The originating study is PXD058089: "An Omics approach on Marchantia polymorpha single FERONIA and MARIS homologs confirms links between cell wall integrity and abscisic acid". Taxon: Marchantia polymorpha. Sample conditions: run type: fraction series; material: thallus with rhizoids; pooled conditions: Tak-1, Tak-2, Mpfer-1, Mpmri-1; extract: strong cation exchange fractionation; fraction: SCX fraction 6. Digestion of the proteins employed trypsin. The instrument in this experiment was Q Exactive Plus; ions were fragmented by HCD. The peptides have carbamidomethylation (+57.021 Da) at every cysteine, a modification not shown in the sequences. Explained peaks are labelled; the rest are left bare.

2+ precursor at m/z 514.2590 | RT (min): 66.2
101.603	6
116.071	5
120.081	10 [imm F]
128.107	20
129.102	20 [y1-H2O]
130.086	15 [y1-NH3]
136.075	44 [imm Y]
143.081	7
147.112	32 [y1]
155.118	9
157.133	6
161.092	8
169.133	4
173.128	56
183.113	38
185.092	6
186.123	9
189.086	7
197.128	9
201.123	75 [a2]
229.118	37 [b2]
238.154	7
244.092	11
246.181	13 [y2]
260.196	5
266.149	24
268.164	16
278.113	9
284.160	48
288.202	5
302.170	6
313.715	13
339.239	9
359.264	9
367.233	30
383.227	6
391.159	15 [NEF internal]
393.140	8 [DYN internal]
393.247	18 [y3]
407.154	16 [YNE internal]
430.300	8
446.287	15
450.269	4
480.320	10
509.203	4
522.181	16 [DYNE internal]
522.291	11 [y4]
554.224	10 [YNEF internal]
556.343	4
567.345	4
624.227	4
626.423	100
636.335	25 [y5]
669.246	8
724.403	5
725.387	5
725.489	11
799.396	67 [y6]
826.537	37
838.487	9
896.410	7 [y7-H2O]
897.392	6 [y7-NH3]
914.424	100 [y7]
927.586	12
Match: IDYNEFVK (high, 99%)
Calculated mass: 1026.5022 Da; Precursor error: +1.2 ppm; Explained intensity: 46%; Backbone bonds with an ion: 7 of 7; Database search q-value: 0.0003; Taxon: Marchantia polymorpha; Neutral mass: 1026.503 Da
Likely also present: VTTVPVAVLK/2 at m/z 513.83, with y2 at 260.196 | b3 at 302.170 | y3 at 359.264 | y4 at 430.300 | y6 at 626.423 | y7 at 725.489 | y8 at 826.537 | y9 at 927.586